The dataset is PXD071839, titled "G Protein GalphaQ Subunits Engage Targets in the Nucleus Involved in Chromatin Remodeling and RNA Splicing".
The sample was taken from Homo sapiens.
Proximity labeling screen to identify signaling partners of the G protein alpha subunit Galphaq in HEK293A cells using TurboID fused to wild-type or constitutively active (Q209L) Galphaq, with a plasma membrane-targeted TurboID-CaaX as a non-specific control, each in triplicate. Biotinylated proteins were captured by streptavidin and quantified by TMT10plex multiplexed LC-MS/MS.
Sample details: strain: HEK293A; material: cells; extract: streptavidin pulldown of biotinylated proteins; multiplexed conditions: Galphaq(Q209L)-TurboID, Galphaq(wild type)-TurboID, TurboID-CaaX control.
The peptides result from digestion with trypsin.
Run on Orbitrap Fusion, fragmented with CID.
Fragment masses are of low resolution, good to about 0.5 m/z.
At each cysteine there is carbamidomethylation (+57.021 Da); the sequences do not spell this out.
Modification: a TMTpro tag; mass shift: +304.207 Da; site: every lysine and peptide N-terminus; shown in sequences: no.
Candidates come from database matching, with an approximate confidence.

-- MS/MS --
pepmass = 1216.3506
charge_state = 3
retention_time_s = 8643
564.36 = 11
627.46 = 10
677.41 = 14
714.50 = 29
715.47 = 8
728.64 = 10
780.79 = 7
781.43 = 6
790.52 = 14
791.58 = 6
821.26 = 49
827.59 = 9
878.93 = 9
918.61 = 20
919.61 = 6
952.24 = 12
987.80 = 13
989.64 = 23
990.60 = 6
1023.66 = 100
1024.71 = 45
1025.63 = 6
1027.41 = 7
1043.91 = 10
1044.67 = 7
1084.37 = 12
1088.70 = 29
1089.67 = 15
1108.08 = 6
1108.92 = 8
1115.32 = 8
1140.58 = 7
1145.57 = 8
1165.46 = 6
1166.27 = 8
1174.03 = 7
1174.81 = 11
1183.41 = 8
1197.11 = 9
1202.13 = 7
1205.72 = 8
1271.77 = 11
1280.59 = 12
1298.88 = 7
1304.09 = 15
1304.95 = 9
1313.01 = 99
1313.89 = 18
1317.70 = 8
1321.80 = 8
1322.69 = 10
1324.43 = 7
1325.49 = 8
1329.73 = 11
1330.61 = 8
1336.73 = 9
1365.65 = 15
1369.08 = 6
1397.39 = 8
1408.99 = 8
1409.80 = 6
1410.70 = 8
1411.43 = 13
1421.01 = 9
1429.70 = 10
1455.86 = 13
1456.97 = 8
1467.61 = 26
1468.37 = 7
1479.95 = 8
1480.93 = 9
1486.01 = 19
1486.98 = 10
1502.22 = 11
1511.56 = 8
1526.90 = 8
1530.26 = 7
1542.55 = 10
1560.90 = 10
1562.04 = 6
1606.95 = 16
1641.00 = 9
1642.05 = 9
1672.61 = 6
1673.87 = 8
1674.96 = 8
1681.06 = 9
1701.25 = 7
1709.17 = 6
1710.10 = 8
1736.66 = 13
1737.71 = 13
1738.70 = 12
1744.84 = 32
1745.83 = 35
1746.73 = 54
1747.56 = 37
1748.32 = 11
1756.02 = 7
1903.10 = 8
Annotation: y5 (627.46), y6 (714.50), y7 (827.59), y9 (1023.66), y10 (1455.86), y10²⁺ (728.64), y11 (1526.90), y12 (1641.00), y12²⁺ (821.26), y13 (1756.02), y13²⁺ (878.93), y14 (1903.10), y14²⁺ (952.24), y15²⁺ (987.80), y17²⁺ (1108.92), y20²⁺ (1280.59), y21²⁺ (1329.73), y22²⁺ (1365.65), y23²⁺ (1429.70), y24²⁺ (1486.01), y25²⁺ (1542.55), b2 (564.36), b3 (677.41), b4 (790.52), b5 (918.61), b6 (989.64), b7 (1088.70), b9 (1317.70), b11 (1560.90), b12 (1673.87), b13 (1744.84), b18²⁺ (1313.01), b20²⁺ (1410.70), b21²⁺ (1467.61), y6 iso1 (715.47), b4 iso1 (791.58), b5 iso1 (919.61), b6 iso1 (990.60), y9 iso1 (1024.71), b7 iso1 (1089.67), y10 iso1 (1456.97), b11 iso1 (1562.04), y12 iso1 (1642.05), b12 iso1 (1674.96), b13 iso1 (1745.83)
Match: MQILQAVQTNELAFDNAKPVISPLELR [0.99]
Modified residues: only the fixed ones; Calculated monoisotopic mass: 3646.0413 Da; Explained intensity: 59%; Backbone bonds with an ion: 19 of 26; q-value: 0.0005; From protein: Serine/threonine-protein kinase N2 (PKN2, Q16513); Species: Homo sapiens; Order not shown by the fragments: M1-Q2, Q8-T9, P19-V20, P23-R27